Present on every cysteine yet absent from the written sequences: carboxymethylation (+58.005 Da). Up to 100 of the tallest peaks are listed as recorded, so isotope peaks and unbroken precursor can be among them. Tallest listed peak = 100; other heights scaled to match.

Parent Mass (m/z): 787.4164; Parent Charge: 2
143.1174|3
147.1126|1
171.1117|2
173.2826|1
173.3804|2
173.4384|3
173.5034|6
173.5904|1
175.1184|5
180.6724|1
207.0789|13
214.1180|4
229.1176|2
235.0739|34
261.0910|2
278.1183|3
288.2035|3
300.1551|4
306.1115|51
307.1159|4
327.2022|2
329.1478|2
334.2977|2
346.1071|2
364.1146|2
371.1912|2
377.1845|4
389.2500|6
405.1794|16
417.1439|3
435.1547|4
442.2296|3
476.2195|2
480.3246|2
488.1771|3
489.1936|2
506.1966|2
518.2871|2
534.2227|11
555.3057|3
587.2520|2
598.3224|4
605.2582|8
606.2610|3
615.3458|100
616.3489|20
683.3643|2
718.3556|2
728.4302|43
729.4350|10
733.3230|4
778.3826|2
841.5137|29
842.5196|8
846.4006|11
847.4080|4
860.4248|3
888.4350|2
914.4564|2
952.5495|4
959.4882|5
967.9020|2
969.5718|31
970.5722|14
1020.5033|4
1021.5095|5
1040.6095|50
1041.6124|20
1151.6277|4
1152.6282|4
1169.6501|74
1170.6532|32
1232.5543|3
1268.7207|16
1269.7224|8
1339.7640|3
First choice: M(+31.99)AAVEAQLLPETLR [0.85]; or something else [0.15]
Modified residues: dioxidation on M1 | Theoretical neutral mass: 1572.8181 Da | Explained intensity: 89% | Bond coverage: 11 of 13 | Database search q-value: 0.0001
Ion assignments:
143.1174 → internal AV-28
171.1117 → internal AV
175.1184 → y1
207.0789 → a2
229.1176 → internal VE
235.0739 → b2
278.1183 → a3
288.2035 → y2
300.1551 → internal AVE
306.1115 → b3
307.1159 → b3 iso1
329.1478 → internal EAQ
371.1912 → internal AAVE
377.1845 → a4
389.2500 → y3
405.1794 → b4
442.2296 → internal EAQL
534.2227 → b5
587.2520 → b6-18
598.3224 → y5-17
605.2582 → b6
606.2610 → b6 iso1
615.3458 → y5
616.3489 → y5 iso1
728.4302 → y6
729.4350 → y6 iso1
733.3230 → b7
841.5137 → y7
842.5196 → y7 iso1
846.4006 → b8
847.4080 → b8 iso1
952.5495 → y8-17
959.4882 → b9
969.5718 → y8
970.5722 → y8 iso1
1040.6095 → y9
1041.6124 → y9 iso1
1152.6282 → y10-17
1169.6501 → y10
1170.6532 → y10 iso1
1268.7207 → y11
1269.7224 → y11 iso1
1339.7640 → y12

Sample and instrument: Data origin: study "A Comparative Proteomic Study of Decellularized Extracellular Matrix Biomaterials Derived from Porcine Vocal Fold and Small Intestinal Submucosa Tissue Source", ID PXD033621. Species of origin: Sus scrofa. Protein digestion was performed with trypsin. Acquired on Orbitrap Fusion.